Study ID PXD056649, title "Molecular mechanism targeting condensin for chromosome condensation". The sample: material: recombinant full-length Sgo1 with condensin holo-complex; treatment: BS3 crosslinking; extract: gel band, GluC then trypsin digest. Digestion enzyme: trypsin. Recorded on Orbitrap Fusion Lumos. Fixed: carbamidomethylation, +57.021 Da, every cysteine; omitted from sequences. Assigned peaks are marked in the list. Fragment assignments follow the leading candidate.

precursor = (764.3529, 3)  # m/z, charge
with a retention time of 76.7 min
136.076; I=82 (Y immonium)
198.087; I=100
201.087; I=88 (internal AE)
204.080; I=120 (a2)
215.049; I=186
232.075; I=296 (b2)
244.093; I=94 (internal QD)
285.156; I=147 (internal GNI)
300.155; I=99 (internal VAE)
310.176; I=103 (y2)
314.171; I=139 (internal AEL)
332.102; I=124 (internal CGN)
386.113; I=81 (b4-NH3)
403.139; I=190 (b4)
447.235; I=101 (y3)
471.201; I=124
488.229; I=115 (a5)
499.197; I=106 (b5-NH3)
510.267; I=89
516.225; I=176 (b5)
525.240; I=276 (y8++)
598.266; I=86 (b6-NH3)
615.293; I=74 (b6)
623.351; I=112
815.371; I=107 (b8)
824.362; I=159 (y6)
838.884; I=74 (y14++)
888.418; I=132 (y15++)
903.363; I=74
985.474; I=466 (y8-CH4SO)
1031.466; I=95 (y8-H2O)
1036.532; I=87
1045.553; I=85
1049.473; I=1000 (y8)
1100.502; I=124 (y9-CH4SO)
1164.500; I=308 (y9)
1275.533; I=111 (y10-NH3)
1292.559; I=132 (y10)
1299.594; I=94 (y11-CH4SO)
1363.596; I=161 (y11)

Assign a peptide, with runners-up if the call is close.
  ACGNIVAELAQDPQTM(ox)EHYK, probability 99%

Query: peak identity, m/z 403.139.
Peak at m/z 403.139, assigned b4: the first 4 residues (ACGN), charge 1+.